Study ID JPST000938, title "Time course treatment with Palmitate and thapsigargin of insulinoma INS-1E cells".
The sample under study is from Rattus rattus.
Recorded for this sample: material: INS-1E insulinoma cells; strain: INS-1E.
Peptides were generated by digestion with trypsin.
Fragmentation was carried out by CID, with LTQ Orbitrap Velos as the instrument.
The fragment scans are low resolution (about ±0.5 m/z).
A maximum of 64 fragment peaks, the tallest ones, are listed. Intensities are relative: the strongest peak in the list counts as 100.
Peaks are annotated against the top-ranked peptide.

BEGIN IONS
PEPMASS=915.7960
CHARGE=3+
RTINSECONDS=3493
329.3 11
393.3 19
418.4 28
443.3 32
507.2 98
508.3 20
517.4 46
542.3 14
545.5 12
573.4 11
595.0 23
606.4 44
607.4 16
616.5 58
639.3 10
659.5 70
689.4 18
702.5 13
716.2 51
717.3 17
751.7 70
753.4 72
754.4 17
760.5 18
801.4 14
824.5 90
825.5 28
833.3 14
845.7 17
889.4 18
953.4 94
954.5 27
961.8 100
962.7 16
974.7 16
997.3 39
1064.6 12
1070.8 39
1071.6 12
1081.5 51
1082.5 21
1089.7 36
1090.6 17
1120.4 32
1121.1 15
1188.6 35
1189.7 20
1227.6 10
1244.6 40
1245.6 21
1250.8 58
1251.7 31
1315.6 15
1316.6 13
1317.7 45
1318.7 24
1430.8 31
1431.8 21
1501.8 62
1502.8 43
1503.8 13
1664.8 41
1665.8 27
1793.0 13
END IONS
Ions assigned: 961.8 b14^2+ | 507.2 y4 | 953.4 y8 | 824.5 y7 | 753.4 y6 | 751.7 b11^2+ | 659.5 b9^2+ | 1501.8 b11 | 616.5 b3 | 1250.8 b19^2+ | 716.2 b10^2+ | 1081.5 y9 | 517.4 b2 | 1317.7 b9 | 606.4 y5 | 1502.8 b11 13C | 1664.8 b12 | 1244.6 y10 | 997.3 b15^2+ | 1070.8 b16^2+ | 1089.7 b7 | 1188.6 b8 | 1120.4 b17^2+ | 1430.8 b10 | 825.5 y7 13C | 418.4 b1 | 1665.8 b12 13C | 954.5 y8 13C | 1318.7 b9 13C | 595.0 b8^2+ | 1082.5 y9 13C | 1245.6 y10 13C | 1431.8 b10 13C | 508.3 y4 13C | 1189.7 b8 13C | 393.3 y3 | 845.7 b5 | 754.4 y6 13C | 1090.6 b7 13C | 607.4 y5 13C | 974.7 b6 | 1315.6 y11 | 833.3 b12^2+ | 1316.6 y11 13C | 1793.0 b13 | 545.5 b7^2+ | 1227.6 y10-NH3
Peptide call: (itraq8)-LVVTQEDVELAYQEAM(ox)VNM(ox)AR (99%)
Bond coverage: 18 of 20; Source protein: Selenide, water dikinase 1 (Sephs1, A6JLZ9); Position in protein: 226-246; Stretches of unproven order: T4-Q5, A20-R21